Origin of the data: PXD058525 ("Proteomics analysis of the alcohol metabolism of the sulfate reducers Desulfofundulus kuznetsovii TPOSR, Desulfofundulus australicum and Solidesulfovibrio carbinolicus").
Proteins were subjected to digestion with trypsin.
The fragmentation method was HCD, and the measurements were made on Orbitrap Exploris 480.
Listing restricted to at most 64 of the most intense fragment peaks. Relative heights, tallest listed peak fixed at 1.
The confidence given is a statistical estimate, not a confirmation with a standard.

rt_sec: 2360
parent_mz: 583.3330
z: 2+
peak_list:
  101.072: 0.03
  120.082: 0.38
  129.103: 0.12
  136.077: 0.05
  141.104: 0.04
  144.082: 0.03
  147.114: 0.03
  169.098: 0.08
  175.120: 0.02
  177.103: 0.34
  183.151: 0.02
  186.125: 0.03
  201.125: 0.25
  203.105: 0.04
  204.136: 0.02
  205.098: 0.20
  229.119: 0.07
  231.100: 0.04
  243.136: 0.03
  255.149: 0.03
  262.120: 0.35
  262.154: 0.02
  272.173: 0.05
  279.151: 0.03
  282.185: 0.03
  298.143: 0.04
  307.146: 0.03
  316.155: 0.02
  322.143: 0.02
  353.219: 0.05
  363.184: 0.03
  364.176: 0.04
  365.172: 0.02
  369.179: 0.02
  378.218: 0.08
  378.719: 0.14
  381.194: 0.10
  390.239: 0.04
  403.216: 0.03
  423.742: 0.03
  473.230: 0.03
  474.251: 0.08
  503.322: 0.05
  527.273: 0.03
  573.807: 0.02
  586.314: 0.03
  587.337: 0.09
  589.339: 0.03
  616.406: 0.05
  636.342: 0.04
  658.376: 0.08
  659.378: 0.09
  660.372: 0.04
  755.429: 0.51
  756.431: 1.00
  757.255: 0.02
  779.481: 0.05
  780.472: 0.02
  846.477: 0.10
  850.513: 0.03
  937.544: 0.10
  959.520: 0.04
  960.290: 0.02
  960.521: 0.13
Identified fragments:
147.114  y1
204.136  y2
390.239  y4
503.322  y5
616.406  y6
779.481  y7
850.513  y8
937.544  y9
229.119  b2
316.155  b3
129.103  y1-H2O
186.125  y2-H2O
298.143  b3-H2O
369.179  b4-H2O
201.125  a2
136.077  imm(Y)
Possible identities:
1. DLSAYILSVGK 90%
Chemical formula: C53H88N12O17 | Backbone bonds with an ion: 8 of 10 | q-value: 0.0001 | Stretches of unproven order: D1-L2, S8-V9
Further peaks fit a co-eluting peptide: GFGFPALAMPR, charge 2, m/z 582.31; its peaks: y1 175.120, b2 205.098, b3 262.120, y2 272.173, y3 403.216, y4 474.251, y5 587.337, y6 658.376, y7 755.429, y9 959.520